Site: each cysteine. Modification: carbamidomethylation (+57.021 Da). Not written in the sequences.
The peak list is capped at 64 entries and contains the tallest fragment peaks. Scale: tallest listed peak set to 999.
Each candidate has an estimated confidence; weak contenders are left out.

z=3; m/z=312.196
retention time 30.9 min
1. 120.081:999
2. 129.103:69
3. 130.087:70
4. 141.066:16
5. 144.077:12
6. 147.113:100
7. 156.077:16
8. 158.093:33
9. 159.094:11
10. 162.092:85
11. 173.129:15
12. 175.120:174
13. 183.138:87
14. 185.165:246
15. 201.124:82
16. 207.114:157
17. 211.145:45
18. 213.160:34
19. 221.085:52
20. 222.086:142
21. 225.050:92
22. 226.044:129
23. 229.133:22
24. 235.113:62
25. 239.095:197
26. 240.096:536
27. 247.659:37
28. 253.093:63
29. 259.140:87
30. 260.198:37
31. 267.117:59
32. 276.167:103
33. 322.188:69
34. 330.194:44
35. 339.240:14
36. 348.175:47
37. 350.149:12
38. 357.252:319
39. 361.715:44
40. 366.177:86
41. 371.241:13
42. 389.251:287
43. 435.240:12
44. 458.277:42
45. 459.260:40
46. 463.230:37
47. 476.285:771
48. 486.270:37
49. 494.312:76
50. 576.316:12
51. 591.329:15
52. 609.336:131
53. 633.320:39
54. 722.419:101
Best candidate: IVLDHPLK [almost certain]
Modifications: none; Calculated mass: 933.5648 Da; Cleavages seen: 6 of 7; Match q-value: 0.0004; From protein: Isoleucine--tRNA ligase (ileS, P0C123); Observed mass: 933.566 Da; Residues the ladder does not order: I1-V2
Labelled peaks:
147.11	y1 +K
260.20	y2 +L
357.25	y3 +P
494.31	y4 +H
247.66	y4^2
609.34	y5 +D
722.42	y6 +L
361.72	y6^2
213.16	b2 +IV
129.10	y1-18
130.09	y1-17
339.24	y3-18
591.33	y5-18
185.17	a2

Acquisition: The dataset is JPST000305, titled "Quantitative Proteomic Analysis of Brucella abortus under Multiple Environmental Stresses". Biological source: Brucella abortus. Sample conditions: strain: 104-M; material: cells. Protease used: trypsin. The peptides were measured on Q Exactive.